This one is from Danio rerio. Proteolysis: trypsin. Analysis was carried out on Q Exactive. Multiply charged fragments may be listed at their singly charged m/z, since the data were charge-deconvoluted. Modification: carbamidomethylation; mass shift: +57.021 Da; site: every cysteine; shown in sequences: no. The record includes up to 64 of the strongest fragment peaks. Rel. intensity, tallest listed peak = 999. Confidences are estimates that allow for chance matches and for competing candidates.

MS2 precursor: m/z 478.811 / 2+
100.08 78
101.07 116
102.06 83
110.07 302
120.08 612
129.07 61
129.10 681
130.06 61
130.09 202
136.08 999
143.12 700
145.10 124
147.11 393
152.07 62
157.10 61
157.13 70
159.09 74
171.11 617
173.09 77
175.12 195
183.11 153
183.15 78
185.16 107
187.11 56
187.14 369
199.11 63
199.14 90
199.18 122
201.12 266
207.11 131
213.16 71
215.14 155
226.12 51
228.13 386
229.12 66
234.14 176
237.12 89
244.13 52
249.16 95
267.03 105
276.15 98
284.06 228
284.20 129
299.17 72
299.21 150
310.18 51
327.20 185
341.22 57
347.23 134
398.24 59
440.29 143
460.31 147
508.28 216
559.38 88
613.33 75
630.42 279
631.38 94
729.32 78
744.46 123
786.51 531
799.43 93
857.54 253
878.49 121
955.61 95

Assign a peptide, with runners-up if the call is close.
VAGVAVIISK 0.99

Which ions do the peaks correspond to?
y1 = 147.11, y2 = 234.14, y3 = 347.23, y4 = 460.31, y5 = 559.38, y6 = 630.42, y8 = 786.51, y9 = 857.54, b2 = 171.11, b3 = 228.13, b4 = 327.20, b5 = 398.24, y1-H2O = 129.10, y1-NH3 = 130.09, a2 = 143.12, a4 = 299.21, internal AVI = 284.20, internal AGVA = 299.17

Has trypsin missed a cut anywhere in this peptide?
There are none.

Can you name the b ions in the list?
b2, b3, b4 and b5.

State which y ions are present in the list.
y1, y2, y3, y4, y5, y6, y8 and y9.